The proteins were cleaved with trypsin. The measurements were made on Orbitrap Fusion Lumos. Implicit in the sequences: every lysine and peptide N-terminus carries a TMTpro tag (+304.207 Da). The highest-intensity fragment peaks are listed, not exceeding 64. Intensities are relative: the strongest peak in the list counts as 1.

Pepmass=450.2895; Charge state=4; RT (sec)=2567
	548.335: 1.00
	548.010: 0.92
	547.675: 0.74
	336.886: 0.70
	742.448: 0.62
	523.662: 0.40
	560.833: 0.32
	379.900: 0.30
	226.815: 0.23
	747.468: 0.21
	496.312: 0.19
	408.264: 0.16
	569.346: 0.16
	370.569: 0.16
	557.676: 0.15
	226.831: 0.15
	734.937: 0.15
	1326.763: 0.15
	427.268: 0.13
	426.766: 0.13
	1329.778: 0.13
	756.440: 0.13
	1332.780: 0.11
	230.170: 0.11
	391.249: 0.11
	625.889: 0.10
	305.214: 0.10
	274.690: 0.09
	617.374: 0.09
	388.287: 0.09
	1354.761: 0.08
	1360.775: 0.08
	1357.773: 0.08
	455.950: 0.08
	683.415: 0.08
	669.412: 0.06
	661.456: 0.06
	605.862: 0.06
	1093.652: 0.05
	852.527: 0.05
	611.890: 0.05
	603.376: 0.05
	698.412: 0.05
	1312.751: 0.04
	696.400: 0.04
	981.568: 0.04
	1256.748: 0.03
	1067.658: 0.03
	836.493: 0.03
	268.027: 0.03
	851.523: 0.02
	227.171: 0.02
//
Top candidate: RKDELPK - high, 85%
Mass error: -0.3 ppm | Intensity explained: 24% | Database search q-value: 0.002 | Observed mass: 1797.129 Da | Order taken from the database: K2-D3, P6-K7
Peaks accounted for: 274.690 (y2++) | 305.214 (intact tag) | 336.886 (b3+++) | 379.900 (b4+++) | 496.312 (b3-NH3++) | 560.833 (b4-NH3++) | 569.346 (b4++) | 617.374 (b5-NH3++) | 625.889 (b5++) | 661.456 (y3) | 669.412 (y6++)